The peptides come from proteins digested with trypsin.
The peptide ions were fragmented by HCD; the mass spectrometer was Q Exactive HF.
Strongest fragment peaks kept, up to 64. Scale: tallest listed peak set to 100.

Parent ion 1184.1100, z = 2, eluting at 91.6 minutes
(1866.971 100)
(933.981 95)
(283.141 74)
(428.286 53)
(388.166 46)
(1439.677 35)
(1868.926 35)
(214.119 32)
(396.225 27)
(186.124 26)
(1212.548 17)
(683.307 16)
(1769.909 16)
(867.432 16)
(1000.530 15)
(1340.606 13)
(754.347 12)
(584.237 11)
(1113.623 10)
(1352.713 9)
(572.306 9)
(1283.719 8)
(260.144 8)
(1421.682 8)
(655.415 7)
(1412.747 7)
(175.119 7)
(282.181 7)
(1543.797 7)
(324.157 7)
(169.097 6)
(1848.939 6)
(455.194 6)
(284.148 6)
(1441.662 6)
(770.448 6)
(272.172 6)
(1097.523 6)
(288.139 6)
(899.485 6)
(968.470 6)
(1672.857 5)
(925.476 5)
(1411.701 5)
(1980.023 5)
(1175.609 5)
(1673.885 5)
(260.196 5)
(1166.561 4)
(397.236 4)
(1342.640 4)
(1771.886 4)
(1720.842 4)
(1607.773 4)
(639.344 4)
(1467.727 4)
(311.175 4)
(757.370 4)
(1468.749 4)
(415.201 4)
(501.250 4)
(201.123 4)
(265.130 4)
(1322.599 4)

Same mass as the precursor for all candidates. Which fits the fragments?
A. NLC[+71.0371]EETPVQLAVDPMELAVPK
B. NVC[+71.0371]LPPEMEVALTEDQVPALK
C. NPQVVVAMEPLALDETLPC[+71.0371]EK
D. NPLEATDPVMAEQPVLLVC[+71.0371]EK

B

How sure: good, 90%
Identified fragments: 260.196 y2; 428.286 y4; 655.415 y6; 770.448 y7; 899.485 y8; 1000.530 y9; 1113.623 y10; 1283.719 y12; 1412.747 y13; 1543.797 y14; 1672.857 y15; 1769.909 y16; 1866.971 y17; 933.981 y17²⁺; 1980.023 y18; 214.119 b2; 388.166 b3; 501.250 b4; 1848.939 y17-H2O; 925.476 y17-NH3²⁺; 186.124 a2; 1175.609 precursor-NH3²⁺; 169.097 int. PA; 260.144 int. C[+71.0371]L-CO; 282.181 int. PAL; 288.139 int. C[+71.0371]L; 324.157 int. PPE; 396.225 int. QVPA; 455.194 int. PPEM; 584.237 int. PPEME; 683.307 int. PPEMEV